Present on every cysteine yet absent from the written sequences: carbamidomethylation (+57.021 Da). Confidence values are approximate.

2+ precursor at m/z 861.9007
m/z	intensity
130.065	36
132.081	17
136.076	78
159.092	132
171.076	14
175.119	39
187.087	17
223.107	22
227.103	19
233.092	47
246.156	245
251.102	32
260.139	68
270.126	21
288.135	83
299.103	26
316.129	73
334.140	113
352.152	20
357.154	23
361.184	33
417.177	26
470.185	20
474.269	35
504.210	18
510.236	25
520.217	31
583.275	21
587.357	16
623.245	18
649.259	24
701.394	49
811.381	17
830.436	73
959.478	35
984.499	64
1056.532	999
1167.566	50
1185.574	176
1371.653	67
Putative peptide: YSTWEPEENILDAR - high
PTMs: none; Monoisotopic mass: 1721.7897 Da; Precursor mass error: -1.6 ppm; Share of listed intensity explained: 91%; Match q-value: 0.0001; From protein: Chromobox protein homolog 8 (CBX8, Q9HC52); Species: Homo sapiens; Neutral mass: 1721.787 Da; Residues the ladder does not order: Y1-S2
Fragment matches: imm(Y) (136.076), imm(W) (159.092), y1+ (175.119), a2+ (223.107), internal EP (227.103), b2-H2O+ (233.092), y2+ (246.156), b2+ (251.102), internal TW-CO (260.139), internal TW-H2O (270.126), internal TW (288.135), internal WE (316.129), b3-H2O+ (334.140), b3+ (352.152), y3+ (361.184), internal TWE (417.177), internal PEEN (470.185), y4+ (474.269), internal STWE (504.210), b4-H2O+ (520.217), internal PEENI (583.275), y5+ (587.357), b5-H2O+ (649.259), y6+ (701.394), y7+ (830.436), y8+ (959.478), y9+ (1056.532), y10-H2O+ (1167.566), y10+ (1185.574), y11+ (1371.653)

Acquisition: This sample is of Homo sapiens origin. Sample conditions: strain: MCF7; material: whole cell lysate; extract: affinity pull-down on immobilised UNC0965 (biotinylated UNC0638). The protein sample was treated with trypsin for digestion. Acquisition instrument: Q Exactive. These are deconvoluted peaks, so an ion of higher charge, the precursor included, can appear at its 1+ m/z.